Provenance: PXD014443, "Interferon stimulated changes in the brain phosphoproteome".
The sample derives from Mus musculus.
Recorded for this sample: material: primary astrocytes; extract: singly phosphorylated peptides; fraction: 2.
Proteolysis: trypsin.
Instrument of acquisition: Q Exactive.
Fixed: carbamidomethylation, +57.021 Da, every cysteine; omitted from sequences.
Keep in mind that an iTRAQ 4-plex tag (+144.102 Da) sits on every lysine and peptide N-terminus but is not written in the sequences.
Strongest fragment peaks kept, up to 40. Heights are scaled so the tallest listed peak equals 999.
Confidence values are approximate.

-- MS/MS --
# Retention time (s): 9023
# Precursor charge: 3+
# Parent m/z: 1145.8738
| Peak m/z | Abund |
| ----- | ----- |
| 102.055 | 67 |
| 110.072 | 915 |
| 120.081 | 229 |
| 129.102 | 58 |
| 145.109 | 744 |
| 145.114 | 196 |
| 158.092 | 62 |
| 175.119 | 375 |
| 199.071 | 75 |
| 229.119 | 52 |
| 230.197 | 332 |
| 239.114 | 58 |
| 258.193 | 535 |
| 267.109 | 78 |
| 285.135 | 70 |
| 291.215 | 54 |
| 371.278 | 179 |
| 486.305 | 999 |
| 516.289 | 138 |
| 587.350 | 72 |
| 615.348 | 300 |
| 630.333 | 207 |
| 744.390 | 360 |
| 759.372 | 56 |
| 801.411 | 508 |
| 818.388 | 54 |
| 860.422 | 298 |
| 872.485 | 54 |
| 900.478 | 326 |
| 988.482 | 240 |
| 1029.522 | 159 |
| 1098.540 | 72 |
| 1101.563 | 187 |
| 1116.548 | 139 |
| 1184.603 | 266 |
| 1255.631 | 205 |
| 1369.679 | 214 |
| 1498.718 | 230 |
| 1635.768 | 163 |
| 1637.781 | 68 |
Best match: IIDEEGVESINDM(ox)FHENAMLQTENNNLR (0.60); IIDEEGVESINDMFHENAM(ox)LQTENNNLR (0.40)
Too few site-determining ions to place the modification firmly.
From protein: Kinesin-like protein KIF21A (Kif21a, Q9QXL2) | Residues: 409-436 | Precursor neutral mass: 3434.600 Da
Peak annotations, assuming the first: {"102.055": "imm(E)", "110.072": "imm(H)", "120.081": "imm(F)", "145.109": "intact tag", "158.092": "y1-NH3", "175.119": "y1", "229.119": "internal ID", "230.197": "a1", "239.114": "internal HE-CO", "258.193": "b1", "267.109": "internal HE", "285.135": "internal FH", "371.278": "b2", "486.305": "b3", "516.289": "y4", "587.350": "a4", "615.348": "b4", "630.333": "y5", "744.390": "b5", "759.372": "y6", "801.411": "b6", "860.422": "y7", "872.485": "a7", "900.478": "b7", "988.482": "y8", "1029.522": "b8", "1098.540": "b9-H2O", "1101.563": "y9", "1116.548": "b9"}